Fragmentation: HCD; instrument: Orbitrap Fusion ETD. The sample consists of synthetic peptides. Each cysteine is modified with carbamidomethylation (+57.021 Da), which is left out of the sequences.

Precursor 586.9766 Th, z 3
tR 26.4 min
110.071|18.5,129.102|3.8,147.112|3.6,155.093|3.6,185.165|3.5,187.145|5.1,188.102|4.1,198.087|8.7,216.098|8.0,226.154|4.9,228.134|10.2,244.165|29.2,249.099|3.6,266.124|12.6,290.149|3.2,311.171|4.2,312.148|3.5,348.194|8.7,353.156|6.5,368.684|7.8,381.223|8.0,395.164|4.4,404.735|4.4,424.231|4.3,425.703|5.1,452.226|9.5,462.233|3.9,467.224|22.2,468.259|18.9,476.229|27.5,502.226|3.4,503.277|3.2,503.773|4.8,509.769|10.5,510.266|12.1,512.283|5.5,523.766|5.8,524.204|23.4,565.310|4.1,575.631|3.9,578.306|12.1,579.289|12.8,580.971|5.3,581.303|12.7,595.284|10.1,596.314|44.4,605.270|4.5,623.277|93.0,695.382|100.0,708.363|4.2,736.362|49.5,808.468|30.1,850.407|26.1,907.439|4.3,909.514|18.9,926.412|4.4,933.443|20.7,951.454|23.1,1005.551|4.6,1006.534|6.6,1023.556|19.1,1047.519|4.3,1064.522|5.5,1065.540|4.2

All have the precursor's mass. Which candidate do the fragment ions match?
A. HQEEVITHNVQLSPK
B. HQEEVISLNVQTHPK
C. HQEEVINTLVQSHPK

HQEEVINTLVQSHPK, option C. Totals of matched b and y ions: 12 for A, 13 for B and 23 for C.

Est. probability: 0.99
Fragment ions:
mz,ion
147.112,y1
244.165,y2
381.223,y3
468.259,y4
596.314,y5
695.382,y6
348.194,y6++
808.468,y7
404.735,y7++
909.514,y8
1023.556,y9
512.283,y9++
266.124,b2
395.164,b3
198.087,b3++
524.204,b4
623.277,b5
736.362,b6
368.684,b6++
850.407,b7
425.703,b7++
951.454,b8
476.229,b8++
129.102,y1-H2O
226.154,y2-H2O
578.306,y5-H2O
579.289,y5-NH3
290.149,y5-NH3++
1005.551,y9-H2O
1006.534,y9-NH3
503.277,y9-H2O++
503.773,y9-NH3++
249.099,b2-NH3
605.270,b5-H2O
933.443,b8-H2O
467.224,b8-H2O++
1047.519,b9-NH3
523.766,b9-H2O++
595.284,a5
708.363,a6
580.971,precursor-H2O+++
581.303,precursor-NH3+++
188.102,int(NT-CO)
216.098,int(NT)
228.134,int(IN)
353.156,int(QSH)
452.226,int(VQSH)
110.071,Imm-H